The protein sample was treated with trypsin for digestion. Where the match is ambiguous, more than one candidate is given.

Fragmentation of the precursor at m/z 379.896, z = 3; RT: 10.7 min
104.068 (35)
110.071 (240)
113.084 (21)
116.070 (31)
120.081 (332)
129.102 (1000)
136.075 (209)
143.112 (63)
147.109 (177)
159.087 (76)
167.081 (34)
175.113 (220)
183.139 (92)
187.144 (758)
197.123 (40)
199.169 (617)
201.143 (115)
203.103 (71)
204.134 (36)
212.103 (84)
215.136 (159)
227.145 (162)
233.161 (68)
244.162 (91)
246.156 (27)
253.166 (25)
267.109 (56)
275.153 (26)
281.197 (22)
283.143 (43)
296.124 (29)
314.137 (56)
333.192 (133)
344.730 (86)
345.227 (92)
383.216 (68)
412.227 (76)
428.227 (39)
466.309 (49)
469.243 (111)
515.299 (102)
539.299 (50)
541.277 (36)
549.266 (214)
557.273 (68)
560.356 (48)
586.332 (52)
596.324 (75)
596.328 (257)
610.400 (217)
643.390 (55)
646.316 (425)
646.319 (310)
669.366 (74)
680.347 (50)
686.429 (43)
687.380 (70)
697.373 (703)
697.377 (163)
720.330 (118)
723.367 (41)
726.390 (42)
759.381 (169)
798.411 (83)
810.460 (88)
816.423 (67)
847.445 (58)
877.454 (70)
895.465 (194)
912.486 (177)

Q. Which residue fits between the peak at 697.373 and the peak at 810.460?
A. The spacing comes out at 113.087. That corresponds to leucine or isoleucine (L/I), residue mass 113.084.

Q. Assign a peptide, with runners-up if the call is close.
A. TIIITGGVHAR (prob. 99%)

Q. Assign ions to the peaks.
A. 110.071 [immonium H], 187.144 [a2], 215.136 [b2], 246.156 [y2], 383.216 [y3], 539.299 [y5], 596.328 [y6], 680.347 [y7-NH3], 697.373 [y7], 810.460 [y8]

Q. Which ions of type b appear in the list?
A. b2.

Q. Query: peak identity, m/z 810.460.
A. For m/z 810.460, the assignment is y8: the last 8 residues (ITGGVHAR), charge 1+.

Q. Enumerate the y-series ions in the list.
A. y2, y3, y5, y6, y7 and y8.